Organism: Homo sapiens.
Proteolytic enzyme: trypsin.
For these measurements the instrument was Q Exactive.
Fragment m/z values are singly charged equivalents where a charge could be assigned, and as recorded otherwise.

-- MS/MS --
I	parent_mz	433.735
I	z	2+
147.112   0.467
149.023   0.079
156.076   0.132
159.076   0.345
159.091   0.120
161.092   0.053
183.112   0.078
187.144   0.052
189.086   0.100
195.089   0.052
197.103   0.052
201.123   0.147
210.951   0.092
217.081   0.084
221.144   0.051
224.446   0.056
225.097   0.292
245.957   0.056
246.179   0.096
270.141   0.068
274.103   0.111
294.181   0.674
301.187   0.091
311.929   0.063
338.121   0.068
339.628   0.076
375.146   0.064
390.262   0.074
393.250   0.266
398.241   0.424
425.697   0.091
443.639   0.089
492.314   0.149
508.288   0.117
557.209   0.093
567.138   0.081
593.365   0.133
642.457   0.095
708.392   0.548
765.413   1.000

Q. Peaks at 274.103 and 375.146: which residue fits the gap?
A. With a residue mass of 101.048, threonine (T) matches the gap of 101.043.

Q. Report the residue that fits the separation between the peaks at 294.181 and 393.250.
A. The gap is 99.069, which matches valine (V), residue mass 99.068.

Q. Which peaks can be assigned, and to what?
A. 147.112 -> y1, 294.181 -> y2, 393.250 -> y3, 492.314 -> y4, 593.365 -> y5, 708.392 -> y6, 765.413 -> y7, 159.076 -> b2, 274.103 -> b3, 375.146 -> b4, 183.112 -> internal TV-H2O, 189.086 -> internal DT-CO, 201.123 -> internal TV, 217.081 -> internal DT

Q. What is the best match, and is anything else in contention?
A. TGDTVVFK
Match confidence: 99%

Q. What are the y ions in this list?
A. y1, y2, y3, y4, y5, y6 and y7.

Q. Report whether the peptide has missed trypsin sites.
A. No site was missed.

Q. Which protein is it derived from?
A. Malonate--CoA ligase ACSF3, mitochondrial (ACSF3, Q4G176), residues 455 to 462.

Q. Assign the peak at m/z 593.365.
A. The ion observed at m/z 593.365 is y5. It represents the last 5 residues (TVVFK), charge 1+.